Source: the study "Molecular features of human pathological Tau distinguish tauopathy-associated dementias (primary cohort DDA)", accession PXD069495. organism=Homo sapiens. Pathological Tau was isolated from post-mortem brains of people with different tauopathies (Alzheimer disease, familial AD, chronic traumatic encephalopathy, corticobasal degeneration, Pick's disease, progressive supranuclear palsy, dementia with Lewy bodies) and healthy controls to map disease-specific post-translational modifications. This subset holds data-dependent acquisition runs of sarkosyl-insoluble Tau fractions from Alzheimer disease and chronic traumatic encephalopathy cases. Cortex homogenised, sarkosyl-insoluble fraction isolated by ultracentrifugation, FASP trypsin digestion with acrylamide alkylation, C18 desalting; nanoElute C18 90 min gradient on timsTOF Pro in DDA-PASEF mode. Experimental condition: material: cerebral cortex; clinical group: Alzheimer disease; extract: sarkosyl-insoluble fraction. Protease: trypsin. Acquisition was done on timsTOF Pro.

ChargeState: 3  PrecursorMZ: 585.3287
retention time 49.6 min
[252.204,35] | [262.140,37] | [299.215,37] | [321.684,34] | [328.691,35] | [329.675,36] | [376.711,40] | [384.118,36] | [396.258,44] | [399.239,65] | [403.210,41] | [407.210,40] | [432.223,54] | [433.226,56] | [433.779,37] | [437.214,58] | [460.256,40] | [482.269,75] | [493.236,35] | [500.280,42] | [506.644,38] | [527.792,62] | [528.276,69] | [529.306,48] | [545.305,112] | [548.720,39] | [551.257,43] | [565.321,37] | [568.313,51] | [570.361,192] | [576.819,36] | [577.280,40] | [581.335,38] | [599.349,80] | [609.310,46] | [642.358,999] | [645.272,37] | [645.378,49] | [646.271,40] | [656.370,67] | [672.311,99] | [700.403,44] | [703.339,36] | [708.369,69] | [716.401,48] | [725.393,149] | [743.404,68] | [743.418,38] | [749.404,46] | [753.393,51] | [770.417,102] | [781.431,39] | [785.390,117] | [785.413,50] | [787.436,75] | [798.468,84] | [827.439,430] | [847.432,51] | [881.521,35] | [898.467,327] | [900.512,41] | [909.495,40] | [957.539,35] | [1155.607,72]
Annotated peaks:
mz,ion
321.684,y5^2
328.691,b7^2
376.711,y6-H2O^2
399.239,b4
432.223,y3
482.269,b5-H2O
500.280,b5
528.276,y4-NH3
545.305,y4
581.335,b6-H2O
599.349,b6
642.358,y5
656.370,b7
725.393,b8-H2O
743.404,b8
749.404,y15^2
753.393,y6-NH3
770.417,y6
781.431,b16-H2O^2
827.439,y7
898.467,y8
1155.607,y11
Peptide: VR(+0.98)AATVGSLAGQPLQER
Confidence in the match: 0.85
Not ruled out: none of these, probability 0.15
Modifications: citrullination on R2; Monoisotopic mass: 1752.9482 Da; Mass error: +9.1 ppm; Bonds covered: 12 of 16; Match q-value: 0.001; Organism: Homo sapiens; Precursor neutral mass: 1752.964 Da